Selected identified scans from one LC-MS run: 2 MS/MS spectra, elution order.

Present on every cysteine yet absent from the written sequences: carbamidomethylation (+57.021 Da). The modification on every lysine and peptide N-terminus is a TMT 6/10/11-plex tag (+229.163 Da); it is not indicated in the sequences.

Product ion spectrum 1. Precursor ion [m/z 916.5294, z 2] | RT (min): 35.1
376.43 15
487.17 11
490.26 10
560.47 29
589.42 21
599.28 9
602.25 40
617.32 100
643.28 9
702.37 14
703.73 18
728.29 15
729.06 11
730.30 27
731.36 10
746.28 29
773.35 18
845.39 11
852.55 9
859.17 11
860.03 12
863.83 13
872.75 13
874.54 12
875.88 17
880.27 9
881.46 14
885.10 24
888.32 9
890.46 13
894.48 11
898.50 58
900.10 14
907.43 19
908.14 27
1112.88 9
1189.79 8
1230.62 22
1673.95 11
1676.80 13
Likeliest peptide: SVADEQVTAIVNK, 99%
Annotation: 376.43 y1 +K | 490.26 y2 +N | 589.42 y3 +V | 702.37 y4 +I | 773.35 y5 +A | 874.54 y6 +T | 1230.62 y9 +EQV | 487.17 b3 +SVA | 602.25 b4 +D | 859.17 b6 +EQ | 907.43 prec-H2O^2+

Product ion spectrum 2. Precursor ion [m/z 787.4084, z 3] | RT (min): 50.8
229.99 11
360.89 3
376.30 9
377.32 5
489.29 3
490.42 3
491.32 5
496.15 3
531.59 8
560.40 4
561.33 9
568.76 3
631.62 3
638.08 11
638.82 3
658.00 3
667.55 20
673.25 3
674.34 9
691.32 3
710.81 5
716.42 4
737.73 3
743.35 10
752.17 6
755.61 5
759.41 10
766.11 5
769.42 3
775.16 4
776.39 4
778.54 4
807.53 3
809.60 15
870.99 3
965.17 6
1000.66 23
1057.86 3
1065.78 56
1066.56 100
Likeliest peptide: ERESFLAPSSGVQPTLAMPN, 90%
Annotation: 229.99 y2 +PN | 743.35 y7 | 531.59 b7^2+ | 667.55 b10^2+ +PSS | 809.60 b13^2+ +GVQ | 965.17 b16^2+ +PTL | 1000.66 b17^2+ +A | 1065.78 b18^2+ +M

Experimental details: The specimen is from Homo sapiens. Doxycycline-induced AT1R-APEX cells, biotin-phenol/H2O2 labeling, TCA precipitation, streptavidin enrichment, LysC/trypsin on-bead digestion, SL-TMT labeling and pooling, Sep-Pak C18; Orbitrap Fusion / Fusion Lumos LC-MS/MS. Digest: trypsin. Fragmentation was done with CID. Expect fragment mass errors of up to 0.5 m/z.